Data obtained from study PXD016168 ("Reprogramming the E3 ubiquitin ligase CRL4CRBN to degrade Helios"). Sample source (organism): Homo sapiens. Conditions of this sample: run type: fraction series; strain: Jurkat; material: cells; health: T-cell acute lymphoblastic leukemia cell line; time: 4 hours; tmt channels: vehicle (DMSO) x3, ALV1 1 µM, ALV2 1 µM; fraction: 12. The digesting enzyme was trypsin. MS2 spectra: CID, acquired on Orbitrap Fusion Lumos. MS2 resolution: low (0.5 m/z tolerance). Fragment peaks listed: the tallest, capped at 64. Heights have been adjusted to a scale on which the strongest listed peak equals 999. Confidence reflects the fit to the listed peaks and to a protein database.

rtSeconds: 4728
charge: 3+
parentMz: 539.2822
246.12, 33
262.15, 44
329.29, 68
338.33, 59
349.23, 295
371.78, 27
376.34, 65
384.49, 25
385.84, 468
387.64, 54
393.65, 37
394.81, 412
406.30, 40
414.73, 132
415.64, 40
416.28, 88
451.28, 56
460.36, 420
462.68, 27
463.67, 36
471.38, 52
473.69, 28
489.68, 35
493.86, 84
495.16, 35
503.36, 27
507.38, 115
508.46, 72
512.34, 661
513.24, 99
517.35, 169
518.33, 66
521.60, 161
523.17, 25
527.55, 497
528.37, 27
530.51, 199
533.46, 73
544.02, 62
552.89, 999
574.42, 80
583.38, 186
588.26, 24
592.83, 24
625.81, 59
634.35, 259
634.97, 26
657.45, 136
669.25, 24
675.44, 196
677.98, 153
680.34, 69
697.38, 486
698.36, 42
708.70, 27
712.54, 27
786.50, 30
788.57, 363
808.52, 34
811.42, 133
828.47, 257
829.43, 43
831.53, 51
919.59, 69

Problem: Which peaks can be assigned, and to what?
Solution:
* 262.15 = y2 +SR
* 349.23 = y3 +S
* 512.34 = y4 +Y
* 583.38 = y5 +A
* 697.38 = y6 +N
* 828.47 = y7 +M
* 414.73 = y7++
* 471.38 = y8++ +L
* 592.83 = y11++ +AAT
* 503.36 = b3 +(tmt)-TTA
* 574.42 = b4 +A
* 675.44 = b5 +T
* 788.57 = b6 +L
* 394.81 = b6++
* 919.59 = b7 +M
* 460.36 = b7++
* 517.35 = b8++ +N
* 552.89 = b9++ +A
* 677.98 = b11++ +YS
* 811.42 = y7-NH3
* 657.45 = b5-H2O
* 385.84 = b6-H2O++
* 634.35 = b10++ or y12-H2O++
* 513.24 = y4 isotope
* 698.36 = y6 isotope
* 829.43 = y7 isotope

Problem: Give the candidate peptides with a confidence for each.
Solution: {"(tmt)-TTAATLMNAYSSR": "secure"}

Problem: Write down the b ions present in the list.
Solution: b3, b4, b5, b6, b7, b8, b9 and b11.

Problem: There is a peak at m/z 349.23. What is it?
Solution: It is y3 at m/z 349.23: the last 3 residues (SSR), charge 1+.

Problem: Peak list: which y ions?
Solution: y2, y3, y4, y5, y6, y7, y8 and y11.

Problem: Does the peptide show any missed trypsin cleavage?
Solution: No.